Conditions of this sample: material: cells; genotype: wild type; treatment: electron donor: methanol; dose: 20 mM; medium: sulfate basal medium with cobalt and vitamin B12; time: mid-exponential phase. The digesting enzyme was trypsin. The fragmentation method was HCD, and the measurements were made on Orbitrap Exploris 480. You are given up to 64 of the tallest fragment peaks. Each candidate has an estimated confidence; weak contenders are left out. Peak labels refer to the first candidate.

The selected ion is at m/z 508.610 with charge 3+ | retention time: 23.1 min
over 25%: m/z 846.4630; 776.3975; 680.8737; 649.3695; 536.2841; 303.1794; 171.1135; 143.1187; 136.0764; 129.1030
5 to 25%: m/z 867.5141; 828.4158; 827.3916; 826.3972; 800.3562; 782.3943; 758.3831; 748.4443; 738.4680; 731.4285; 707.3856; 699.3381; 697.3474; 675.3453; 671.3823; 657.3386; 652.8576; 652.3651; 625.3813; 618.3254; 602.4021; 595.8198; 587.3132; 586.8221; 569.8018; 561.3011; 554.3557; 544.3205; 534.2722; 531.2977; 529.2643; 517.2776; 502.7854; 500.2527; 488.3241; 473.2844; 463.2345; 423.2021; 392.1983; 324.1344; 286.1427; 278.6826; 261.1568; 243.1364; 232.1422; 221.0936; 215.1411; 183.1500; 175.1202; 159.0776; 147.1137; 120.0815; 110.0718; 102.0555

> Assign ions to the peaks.
175.1202: y1 +R; 488.3241: y4 +LVT; 625.3813: y5 +H; 738.4680: y6 +L; 867.5141: y7 +E; 502.7854: y8++ +H; 531.2977: y9++ +G; 595.8198: y10++ +E; 652.3651: y11++ +L; 680.8737: y12++ +G; 221.0936: b2 +YG; 675.3453: b12++; 586.8221: y10-H2O++; 587.3132: y10-NH3++; 324.1344: int. EGH; 102.0555: E immonium; 110.0718: H immonium; 136.0764: Y immonium

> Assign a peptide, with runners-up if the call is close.
1. YGLEGHELHLVTR: very strong
Looks chimeric with: DGKIDPAEYAAMGGK, charge 3, m/z 508.25; its peaks: 147.1137: y1; 261.1568: y3; 392.1983: y4; 463.2345: y5; 529.2643: b5; 534.2722: y6; 826.3972: b8